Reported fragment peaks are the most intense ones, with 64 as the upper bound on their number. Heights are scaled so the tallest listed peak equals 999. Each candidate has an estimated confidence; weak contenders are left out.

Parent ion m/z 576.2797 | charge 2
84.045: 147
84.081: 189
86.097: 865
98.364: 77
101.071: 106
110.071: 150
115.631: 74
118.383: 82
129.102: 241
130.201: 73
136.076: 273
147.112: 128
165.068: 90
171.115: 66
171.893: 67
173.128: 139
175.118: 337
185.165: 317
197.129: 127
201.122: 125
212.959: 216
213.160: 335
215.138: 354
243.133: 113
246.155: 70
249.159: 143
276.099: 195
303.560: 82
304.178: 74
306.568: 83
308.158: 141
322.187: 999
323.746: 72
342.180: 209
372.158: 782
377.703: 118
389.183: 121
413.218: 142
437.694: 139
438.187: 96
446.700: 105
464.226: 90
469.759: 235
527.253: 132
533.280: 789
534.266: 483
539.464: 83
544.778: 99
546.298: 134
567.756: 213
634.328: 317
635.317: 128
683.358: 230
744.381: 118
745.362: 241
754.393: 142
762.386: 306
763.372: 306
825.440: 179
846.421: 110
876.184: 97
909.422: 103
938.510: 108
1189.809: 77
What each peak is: y1 +R = 175.118, y2 +F = 322.187, y4 +PN = 533.280, y5 +T = 634.328, y6 +Q = 762.386, y7 +M(ox) = 909.422, b2 +EL = 243.133, y2-H2O = 304.178, y6-H2O = 744.381, y6-NH3 = 745.362, y7-NH3²⁺ = 446.700, b3-H2O = 372.158, a2 = 215.138, int(M(ox)Q) = 276.099, int(LM(ox)Q) = 389.183, imm. E-H2O = 84.045, imm. L/I = 86.097, imm. Q = 101.071
Top candidate: ELM(ox)QTPNFR
Estimated confidence: confident
Close rivals: none found
Modified residues: oxidation on M3; Calculated mass: 1150.5441 Da; Error: +0.7 ppm; Matched intensity: 47%; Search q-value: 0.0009; Protein: Glycerol-3-phosphate dehydrogenase [NAD(+)], cytoplasmic (GPD1, Q5EA88); Neutral mass: 1150.545 Da; Order not shown by the fragments: E1-L2, P6-N7
Apparently also in the isolation window: VLIAAHGNSLR/2 at m/z 575.84, with b2 = 213.160, y5 = 546.298, y6 = 683.358, y7 = 754.393, y9 = 938.510

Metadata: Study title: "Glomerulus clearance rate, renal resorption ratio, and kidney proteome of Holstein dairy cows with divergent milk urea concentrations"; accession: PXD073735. Sample from Bos taurus. Digestion protease: trypsin. Instrument = Q Exactive HF.